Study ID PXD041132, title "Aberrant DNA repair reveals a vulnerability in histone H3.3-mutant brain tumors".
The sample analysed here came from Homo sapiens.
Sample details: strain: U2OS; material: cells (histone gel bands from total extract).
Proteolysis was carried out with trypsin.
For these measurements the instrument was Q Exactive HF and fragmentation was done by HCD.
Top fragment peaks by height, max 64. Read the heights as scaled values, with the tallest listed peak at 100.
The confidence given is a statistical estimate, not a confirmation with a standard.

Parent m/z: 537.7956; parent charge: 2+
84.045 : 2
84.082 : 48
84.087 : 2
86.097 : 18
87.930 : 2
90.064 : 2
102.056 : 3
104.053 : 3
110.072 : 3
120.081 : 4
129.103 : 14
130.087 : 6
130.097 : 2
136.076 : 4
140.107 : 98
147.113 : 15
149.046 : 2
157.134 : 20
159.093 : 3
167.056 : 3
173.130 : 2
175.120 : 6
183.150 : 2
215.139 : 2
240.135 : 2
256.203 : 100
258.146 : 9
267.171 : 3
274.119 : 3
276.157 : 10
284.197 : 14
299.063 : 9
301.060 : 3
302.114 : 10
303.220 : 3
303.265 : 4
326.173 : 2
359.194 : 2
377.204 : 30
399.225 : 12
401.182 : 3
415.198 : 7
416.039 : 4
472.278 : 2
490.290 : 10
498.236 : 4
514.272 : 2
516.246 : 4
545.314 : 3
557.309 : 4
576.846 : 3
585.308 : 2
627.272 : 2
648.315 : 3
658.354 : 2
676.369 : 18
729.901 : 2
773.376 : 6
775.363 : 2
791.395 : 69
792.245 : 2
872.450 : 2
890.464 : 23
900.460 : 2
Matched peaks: 147.113 y1 +K, 276.157 y2 +E, 377.204 y3 +T, 490.290 y4 +L, 676.369 y5 +W, 791.395 y6 +D, 890.464 y7 +V, 284.197 b2 +K(+56.03)V, 399.225 b3 +D, 585.308 b4 +W, 129.103 y1-H2O, 130.087 y1-NH3, 258.146 y2-H2O, 359.194 y3-H2O, 472.278 y4-H2O, 658.354 y5-H2O, 872.450 y7-H2O, 267.171 b2-NH3, 157.134 a1, 256.203 a2, 557.309 a4, 215.139 int LT, 274.119 int DW-CO, 302.114 int DW, 401.182 int VDW, 415.198 int DWL, 516.246 int DWLT, 84.045 immonium E-H2O, 84.082 immonium K-NH3, 86.097 immonium L/I, 102.056 immonium E, 159.093 immonium W
Peptide call: K(+56.03)VDWLTEK
Assignment confidence: 90%
PTMs: propionylation on K1
Elemental formula: C50H79N11O15